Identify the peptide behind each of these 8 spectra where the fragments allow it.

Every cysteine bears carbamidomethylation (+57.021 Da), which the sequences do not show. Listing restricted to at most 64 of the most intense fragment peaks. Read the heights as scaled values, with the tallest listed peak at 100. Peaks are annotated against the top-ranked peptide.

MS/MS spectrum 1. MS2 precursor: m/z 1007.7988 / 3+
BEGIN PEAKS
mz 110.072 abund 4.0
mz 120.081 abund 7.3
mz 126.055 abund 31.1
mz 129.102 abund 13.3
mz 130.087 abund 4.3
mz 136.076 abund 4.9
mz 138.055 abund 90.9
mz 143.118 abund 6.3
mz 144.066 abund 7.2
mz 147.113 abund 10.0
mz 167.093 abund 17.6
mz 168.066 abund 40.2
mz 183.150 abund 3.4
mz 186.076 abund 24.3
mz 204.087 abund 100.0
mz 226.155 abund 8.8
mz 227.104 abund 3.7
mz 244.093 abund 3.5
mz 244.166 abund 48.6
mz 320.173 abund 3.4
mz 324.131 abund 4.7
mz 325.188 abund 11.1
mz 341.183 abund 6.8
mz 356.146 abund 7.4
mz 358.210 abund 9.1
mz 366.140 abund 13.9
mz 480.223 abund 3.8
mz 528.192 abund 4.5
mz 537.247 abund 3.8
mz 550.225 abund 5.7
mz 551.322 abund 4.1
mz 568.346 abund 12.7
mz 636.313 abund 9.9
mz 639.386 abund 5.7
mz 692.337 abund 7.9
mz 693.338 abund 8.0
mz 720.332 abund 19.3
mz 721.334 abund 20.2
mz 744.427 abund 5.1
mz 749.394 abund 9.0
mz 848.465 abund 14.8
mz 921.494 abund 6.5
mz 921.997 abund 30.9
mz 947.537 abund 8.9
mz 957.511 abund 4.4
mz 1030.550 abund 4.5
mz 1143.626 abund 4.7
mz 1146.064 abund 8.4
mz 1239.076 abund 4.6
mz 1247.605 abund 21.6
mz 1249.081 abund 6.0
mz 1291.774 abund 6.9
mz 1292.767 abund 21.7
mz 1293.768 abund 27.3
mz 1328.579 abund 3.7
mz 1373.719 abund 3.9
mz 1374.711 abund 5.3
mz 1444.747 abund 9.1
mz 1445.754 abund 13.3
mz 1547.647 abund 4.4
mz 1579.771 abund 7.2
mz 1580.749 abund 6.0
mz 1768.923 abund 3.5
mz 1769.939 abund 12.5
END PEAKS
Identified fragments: imm(H) (110.072), imm(F) (120.081), y1-H2O (129.102), y1-NH3 (130.087), imm(Y) (136.076), HexNAc fragment (138.055), HexNAc fragment (144.066), y1 (147.113), HexNAc-2H2O (168.066), HexNAc-H2O (186.076), HexNAc (204.087), HexHexNAc (366.140), b4 (480.223), Hex2HexNAc (528.192), b5 (537.247), b6 (636.313), b7 (749.394), b8 (848.465), b9 (947.537), Y0²⁺ (1146.064), Y1²⁺ (1247.605)
Sequence: NLDHGVLVVGYGFEGANSN[Glycan:HexNAc2Hex2]NSK
ID confidence: highly likely, 90%
Lower-ranked matches: none

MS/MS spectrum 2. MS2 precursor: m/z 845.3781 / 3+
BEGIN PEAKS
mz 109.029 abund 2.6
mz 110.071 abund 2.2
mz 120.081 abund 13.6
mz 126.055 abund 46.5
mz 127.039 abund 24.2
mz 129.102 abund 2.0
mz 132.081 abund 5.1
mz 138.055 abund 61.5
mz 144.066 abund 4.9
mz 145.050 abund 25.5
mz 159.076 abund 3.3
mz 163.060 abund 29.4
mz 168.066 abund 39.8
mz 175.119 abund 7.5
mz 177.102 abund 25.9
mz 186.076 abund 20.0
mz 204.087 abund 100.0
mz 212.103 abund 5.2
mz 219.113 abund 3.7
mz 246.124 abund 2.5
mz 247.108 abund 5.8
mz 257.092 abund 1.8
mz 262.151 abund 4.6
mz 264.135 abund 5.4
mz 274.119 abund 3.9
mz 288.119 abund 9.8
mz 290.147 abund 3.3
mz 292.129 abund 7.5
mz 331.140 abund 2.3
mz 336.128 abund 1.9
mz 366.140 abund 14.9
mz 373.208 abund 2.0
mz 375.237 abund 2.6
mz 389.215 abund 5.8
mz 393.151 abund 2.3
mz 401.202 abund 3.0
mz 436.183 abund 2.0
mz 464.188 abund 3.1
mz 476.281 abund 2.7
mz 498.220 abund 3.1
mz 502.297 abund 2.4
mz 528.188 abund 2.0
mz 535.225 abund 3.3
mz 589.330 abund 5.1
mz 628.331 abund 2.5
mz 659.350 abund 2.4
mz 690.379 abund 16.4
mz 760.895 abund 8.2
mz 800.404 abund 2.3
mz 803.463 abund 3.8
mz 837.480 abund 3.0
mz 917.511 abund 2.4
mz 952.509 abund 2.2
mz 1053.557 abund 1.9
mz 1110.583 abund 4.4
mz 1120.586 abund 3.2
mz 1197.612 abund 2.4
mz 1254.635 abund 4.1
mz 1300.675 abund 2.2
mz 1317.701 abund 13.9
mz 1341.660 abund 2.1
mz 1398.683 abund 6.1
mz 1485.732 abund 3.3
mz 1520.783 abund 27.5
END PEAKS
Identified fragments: HexNAc fragment (138.055), HexNAc fragment (144.066), b2 (159.076), HexNAc-2H2O (168.066), y1 (175.119), HexNAc-H2O (186.076), HexNAc (204.087), b3 (288.119), y2 (290.147), HexHexNAc (366.140), a4 (373.208), y3 (389.215), b4 (401.202), b5-NH3 (498.220), y4 (502.297), Hex2HexNAc (528.188), y5 (589.330), b6 (628.331), Y0²⁺ (659.350), y6 (690.379), Y1²⁺ (760.895), y7 (803.463), y8 (917.511), Y0 (1317.701), Y1 (1520.783)
Sequence: TGEIN[Glycan:HexNAc2Hex5]ITSIVDR
ID confidence: highly likely, 90%
Lower-ranked matches: none

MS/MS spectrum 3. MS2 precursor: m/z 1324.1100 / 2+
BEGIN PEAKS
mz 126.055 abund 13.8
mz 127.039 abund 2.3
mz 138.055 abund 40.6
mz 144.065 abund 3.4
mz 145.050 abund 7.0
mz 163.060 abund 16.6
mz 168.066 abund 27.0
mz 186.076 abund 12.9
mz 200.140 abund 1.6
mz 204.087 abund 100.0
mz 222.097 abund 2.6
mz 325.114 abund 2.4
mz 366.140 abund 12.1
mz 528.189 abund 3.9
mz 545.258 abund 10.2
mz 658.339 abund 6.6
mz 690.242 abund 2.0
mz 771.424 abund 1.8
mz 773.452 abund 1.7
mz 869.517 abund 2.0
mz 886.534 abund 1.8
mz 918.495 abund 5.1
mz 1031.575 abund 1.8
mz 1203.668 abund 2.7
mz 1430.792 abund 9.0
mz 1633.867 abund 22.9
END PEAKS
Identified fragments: HexNAc fragment (138.055), HexNAc fragment (144.065), HexNAc-2H2O (168.066), HexNAc-H2O (186.076), a2 (200.140), HexNAc (204.087), HexHexNAc (366.140), Hex2HexNAc (528.189), y5 (545.258), y6 (658.339), y7 (771.424), b7 (773.452), b8-NH3 (869.517), b8 (886.534), y8 (918.495), y9 (1031.575), y11 (1203.668), Y0 (1430.792), Y1 (1633.867)
Sequence: N[Glycan:HexNAc2Hex5]ITAIFILPDEGK
ID confidence: highly likely, 90%
Lower-ranked matches: none

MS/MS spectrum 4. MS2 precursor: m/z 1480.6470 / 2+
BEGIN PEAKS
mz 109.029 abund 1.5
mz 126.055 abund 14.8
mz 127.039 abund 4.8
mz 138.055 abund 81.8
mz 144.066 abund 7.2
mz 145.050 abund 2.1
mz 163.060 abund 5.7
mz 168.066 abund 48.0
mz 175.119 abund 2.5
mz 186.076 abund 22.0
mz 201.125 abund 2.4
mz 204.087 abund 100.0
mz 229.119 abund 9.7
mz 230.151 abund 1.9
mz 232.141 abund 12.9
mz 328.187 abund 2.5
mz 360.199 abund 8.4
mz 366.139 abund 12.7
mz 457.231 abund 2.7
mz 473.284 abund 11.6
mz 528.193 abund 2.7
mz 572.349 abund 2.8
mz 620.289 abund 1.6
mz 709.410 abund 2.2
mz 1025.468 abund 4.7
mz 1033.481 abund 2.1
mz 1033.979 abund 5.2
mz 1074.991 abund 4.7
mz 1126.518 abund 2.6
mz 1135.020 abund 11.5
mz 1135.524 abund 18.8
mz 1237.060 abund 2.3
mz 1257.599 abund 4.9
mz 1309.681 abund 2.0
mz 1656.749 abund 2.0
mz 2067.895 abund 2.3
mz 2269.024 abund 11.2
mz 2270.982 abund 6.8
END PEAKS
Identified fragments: nothing assigned
Sequence: unknown

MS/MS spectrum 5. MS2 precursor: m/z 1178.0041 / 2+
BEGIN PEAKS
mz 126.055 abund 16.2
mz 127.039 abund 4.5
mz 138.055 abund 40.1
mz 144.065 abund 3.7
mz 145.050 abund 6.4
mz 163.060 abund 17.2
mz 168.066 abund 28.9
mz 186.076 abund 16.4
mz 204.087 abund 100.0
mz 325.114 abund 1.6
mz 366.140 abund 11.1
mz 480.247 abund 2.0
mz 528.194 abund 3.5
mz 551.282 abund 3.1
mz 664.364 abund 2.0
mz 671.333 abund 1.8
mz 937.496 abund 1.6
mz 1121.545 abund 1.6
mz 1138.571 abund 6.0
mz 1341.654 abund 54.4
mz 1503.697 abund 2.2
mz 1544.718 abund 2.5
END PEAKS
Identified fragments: HexNAc fragment (138.055), HexNAc fragment (144.065), HexNAc-2H2O (168.066), HexNAc-H2O (186.076), HexNAc (204.087), HexHexNAc (366.140), y4 (480.247), Hex2HexNAc (528.194), y5 (551.282), y6 (664.364), Y1²⁺ (671.333), y9 (937.496), Y0 (1138.571), Y1 (1341.654), Y2 (1544.718)
Sequence: SN[Glycan:HexNAc2Hex5]TTALAEFGK
ID confidence: highly likely, 90%
Lower-ranked matches: none

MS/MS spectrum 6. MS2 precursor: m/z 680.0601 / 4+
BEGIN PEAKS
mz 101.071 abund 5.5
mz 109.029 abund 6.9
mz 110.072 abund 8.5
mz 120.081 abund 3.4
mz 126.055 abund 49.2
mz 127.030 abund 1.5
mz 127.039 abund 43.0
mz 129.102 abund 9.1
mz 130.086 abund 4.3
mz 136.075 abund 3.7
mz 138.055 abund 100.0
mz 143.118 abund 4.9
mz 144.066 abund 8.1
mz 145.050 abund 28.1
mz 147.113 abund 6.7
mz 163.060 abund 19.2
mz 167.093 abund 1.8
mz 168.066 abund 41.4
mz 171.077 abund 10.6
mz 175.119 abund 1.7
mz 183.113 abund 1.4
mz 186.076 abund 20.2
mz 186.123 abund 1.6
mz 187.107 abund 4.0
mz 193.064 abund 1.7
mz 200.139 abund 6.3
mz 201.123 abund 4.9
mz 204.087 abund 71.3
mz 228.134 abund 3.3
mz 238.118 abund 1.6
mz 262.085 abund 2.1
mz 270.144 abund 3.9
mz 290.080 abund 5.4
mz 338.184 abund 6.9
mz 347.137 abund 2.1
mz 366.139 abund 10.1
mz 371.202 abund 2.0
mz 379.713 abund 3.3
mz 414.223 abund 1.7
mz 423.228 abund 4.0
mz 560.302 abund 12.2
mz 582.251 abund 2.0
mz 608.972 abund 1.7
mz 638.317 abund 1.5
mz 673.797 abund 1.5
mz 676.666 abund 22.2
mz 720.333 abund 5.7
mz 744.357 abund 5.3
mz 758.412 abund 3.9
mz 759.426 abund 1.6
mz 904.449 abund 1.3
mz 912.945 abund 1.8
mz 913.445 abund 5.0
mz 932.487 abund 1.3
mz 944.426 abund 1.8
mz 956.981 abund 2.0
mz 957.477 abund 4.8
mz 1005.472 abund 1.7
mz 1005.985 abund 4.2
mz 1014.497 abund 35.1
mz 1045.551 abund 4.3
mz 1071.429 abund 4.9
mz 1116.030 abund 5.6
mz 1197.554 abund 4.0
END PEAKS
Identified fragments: imm(H) (110.072), y1-H2O (129.102), y1-NH3 (130.086), HexNAc fragment (138.055), HexNAc fragment (144.066), y1 (147.113), HexNAc-2H2O (168.066), HexNAc-H2O (186.076), a2 (187.107), IN-CO internal (200.139), HexNAc (204.087), IN internal (228.134), HexHexNAc (366.139), b3 (371.202), y6 (560.302), Y0³⁺ (608.972), Y1³⁺ (676.666), y7 (720.333), Y2³⁺ (744.357), Y0²⁺ (912.945), y9 (944.426), Y1²⁺ (1014.497), Y2²⁺ (1116.030)
Sequence: DVRPIN[Glycan:HexNAc2Hex3]VSSHCPSAGTK
ID confidence: highly likely, 90%
Lower-ranked matches: none

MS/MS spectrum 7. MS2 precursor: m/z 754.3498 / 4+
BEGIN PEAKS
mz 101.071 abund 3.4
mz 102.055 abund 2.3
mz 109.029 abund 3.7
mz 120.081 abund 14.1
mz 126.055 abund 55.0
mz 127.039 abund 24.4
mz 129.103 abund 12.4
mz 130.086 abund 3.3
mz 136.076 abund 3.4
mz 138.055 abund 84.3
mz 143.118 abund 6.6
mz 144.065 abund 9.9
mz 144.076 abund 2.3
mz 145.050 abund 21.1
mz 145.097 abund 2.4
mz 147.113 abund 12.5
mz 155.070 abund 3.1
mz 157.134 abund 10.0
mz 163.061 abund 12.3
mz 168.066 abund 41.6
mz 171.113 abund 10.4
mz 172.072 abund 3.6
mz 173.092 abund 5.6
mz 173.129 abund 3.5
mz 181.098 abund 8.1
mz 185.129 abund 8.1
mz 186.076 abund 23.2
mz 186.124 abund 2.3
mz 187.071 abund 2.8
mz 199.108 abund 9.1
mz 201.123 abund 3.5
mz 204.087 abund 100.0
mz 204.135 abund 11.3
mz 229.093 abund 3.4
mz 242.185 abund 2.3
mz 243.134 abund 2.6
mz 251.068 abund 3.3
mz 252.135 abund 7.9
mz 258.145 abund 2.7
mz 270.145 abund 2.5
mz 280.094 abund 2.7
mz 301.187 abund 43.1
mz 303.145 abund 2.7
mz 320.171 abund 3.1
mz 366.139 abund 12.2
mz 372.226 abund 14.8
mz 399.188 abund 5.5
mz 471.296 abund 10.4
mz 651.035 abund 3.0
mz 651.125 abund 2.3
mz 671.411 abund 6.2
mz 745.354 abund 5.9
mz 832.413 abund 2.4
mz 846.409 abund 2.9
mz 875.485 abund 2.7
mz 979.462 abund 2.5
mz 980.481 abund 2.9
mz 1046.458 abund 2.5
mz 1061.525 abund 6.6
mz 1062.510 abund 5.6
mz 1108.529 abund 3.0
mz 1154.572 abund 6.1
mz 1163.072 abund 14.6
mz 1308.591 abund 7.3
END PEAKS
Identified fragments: imm(E) (102.055), imm(F) (120.081), y1-H2O (129.103), y1-NH3 (130.086), imm(Y) (136.076), HexNAc fragment (138.055), VA-CO internal (143.118), HexNAc fragment (144.065), y1 (147.113), HexNAc-2H2O (168.066), VA internal (171.113), TV-CO internal (173.129), HexNAc-H2O (186.076), y2-H2O (186.124), TV internal (201.123), HexNAc (204.087), y2 (204.135), SVA internal (258.145), y3 (301.187), b2-NH3 (303.145), b2 (320.171), HexHexNAc (366.139), y4 (372.226), y5 (471.296), y7 (671.411), b7 (846.409), y9 (875.485), b19-H2O²⁺ (979.462), Y0²⁺ (1061.525), Y1²⁺ (1163.072)
Sequence: YRPENSVAN[Glycan:HexNAc2Hex3]DTGFTVVAPGK
ID confidence: highly likely, 90%
Lower-ranked matches: none

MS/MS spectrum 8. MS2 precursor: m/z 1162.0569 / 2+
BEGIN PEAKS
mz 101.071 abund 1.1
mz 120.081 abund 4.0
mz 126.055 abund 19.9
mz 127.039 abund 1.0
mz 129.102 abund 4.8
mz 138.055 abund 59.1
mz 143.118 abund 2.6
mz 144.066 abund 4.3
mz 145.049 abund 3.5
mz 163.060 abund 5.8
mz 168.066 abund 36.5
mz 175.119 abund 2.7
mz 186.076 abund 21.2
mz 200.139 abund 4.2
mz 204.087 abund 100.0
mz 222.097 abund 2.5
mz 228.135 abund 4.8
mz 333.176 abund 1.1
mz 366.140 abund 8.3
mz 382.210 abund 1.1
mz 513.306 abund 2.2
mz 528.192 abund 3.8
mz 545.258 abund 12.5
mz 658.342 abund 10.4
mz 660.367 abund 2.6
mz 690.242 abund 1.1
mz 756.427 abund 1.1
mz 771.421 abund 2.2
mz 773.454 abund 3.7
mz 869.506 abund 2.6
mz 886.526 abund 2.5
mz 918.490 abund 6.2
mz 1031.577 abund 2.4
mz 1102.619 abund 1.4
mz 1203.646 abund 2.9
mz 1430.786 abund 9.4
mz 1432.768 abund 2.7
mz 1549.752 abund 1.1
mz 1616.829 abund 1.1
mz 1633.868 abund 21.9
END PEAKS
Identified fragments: imm(F) (120.081), y1-H2O (129.102), HexNAc fragment (138.055), HexNAc fragment (144.066), HexNAc-2H2O (168.066), HexNAc-H2O (186.076), a2 (200.139), HexNAc (204.087), b2 (228.135), y3 (333.176), HexHexNAc (366.140), b4-H2O (382.210), b5 (513.306), Hex2HexNAc (528.192), y5 (545.258), y6 (658.342), b6 (660.367), b7-NH3 (756.427), y7 (771.421), b7 (773.454), b8-NH3 (869.506), b8 (886.526), y8 (918.490), y9 (1031.577), y10 (1102.619), y11 (1203.646), Y0 (1430.786), Y1 (1633.868)
Sequence: N[Glycan:HexNAc2Hex3]ITAIFILPDEGK
ID confidence: highly likely, 90%
Lower-ranked matches: none

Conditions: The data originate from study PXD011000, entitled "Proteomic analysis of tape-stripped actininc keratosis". The sample was prepared from Homo sapiens. Tape-stripped stratum corneum; RapiGest extraction with sonication and heating, TCEP reduction, iodoacetamide alkylation, trypsin digestion, Oasis HLB desalting; label-free LC-MS/MS on Q Exactive. The protein sample was treated with trypsin for digestion. Instrument: Q Exactive (fragmentation by HCD).